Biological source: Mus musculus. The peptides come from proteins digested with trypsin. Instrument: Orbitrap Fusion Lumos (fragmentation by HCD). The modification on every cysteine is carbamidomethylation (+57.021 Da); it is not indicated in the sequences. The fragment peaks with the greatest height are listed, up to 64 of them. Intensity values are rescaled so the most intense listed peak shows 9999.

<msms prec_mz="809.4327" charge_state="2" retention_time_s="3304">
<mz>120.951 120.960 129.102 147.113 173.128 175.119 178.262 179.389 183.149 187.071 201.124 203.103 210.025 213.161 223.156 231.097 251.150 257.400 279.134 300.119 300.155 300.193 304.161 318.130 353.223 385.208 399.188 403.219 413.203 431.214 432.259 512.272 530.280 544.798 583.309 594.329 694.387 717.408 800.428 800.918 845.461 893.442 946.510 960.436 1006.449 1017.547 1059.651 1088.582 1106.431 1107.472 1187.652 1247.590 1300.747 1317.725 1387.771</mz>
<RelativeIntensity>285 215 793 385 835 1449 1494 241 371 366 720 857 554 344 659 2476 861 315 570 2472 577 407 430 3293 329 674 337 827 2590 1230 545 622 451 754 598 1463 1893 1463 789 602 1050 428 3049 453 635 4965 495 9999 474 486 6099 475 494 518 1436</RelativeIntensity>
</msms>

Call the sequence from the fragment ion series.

The precursor ion (m/z 809.4327, charge 2+) has a neutral mass of 1616.851 Da.

Series: y; read from: C-terminus; start: water plus a proton (19.018):
y1 175.119: +156.101 = R
y2 304.161: +129.042 = E
y3 432.259: +128.098 = K
y5 717.408: +285.149 = tentatively E + R, or V + W, order unknown
y6 845.461: +128.053 = Q
y7 946.510: +101.049 = T
y8 1017.547: +71.037 = A
y9 1088.582: +71.035 = A
y10 1187.652: +99.070 = V
y11 1300.747: +113.095 = L/I
y12 1387.771: +87.024 = S
Delta mass, final y ion to intact peptide (MH+): 230.09 = tentatively E + T, order unknown

Take a proton (1.007) as the start and read the b series from the N-terminus:
b2 231.097: +230.090 = tentatively E + T, or M + V, order unknown
b3 318.130: +87.033 = S
b4 431.214: +113.084 = L/I
b5 530.280: +99.066 = V

These steps get as far as [230.090 Da]SLVAATQ[285.149 Da]KER, leaving the gaps open. L is written for L/I.

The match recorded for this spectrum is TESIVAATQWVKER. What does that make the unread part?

Gap 230.090 -> TE (230.090)
Gap 285.149 -> WV (285.148)
The peptide's calculated mass is 1616.852 Da.

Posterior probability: 99%
Peaks accounted for: internal SI-CO at 173.128 | y1 at 175.119 | internal SI at 201.124 | a2 at 203.103 | internal IV at 213.161 | b2 at 231.097 | b3-H2O at 300.119 | internal SIV at 300.193 | y2 at 304.161 | b3 at 318.130 | a4 at 403.219 | b4-H2O at 413.203 | b4 at 431.214 | y3 at 432.259 | b5-H2O at 512.272 | b5 at 530.280 | y9++ at 544.798 | b6-H2O at 583.309 | y10++ at 594.329 | y12++ at 694.387 | y5 at 717.408 | prec-H2O++ at 800.428 | prec-NH3++ at 800.918 | y6 at 845.461 | y7 at 946.510 | y8 at 1017.547 | y9 at 1088.582 | y10 at 1187.652 | y11 at 1300.747 | y12 at 1387.771